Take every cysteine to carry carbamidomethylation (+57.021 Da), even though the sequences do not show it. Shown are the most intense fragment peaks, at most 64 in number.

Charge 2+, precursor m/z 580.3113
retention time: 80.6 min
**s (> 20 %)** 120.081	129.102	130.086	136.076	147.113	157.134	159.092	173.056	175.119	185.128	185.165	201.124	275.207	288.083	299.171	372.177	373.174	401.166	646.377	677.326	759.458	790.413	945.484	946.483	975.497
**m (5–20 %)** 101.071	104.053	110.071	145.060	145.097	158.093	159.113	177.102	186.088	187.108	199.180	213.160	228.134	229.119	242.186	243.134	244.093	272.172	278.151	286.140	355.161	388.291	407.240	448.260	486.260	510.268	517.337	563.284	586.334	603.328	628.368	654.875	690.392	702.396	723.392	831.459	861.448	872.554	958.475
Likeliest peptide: N(deam)GDLIEELKK (prob. 98%)
PTMs: deamidation on N1
Formula: C50H86N12O19
Explained intensity: 37%
Backbone bonds with an ion: 8 of 9
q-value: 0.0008
Protein: Glutaredoxin-related protein 5, mitochondrial (DPMN_088325, A0A9D4QWE7)
Peak identities:
y1	147.113
y2	275.207
y3	388.291
y4	517.337
y5	646.377
y6	759.458
b2	173.056
b3	288.083
b4	401.166
y1-18	129.102
y1-17	130.086
y5-18	628.368
a2	145.060
a4	373.174
int(GDL)	286.140
int(IEE)	372.177

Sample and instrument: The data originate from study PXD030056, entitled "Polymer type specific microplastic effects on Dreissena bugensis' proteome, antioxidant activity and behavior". Source species: Dreissena rostriformis bugensis. The sample: material: digestive gland. The peptides come from proteins digested with trypsin. Measurements were performed with Q Exactive HF-X as the instrument.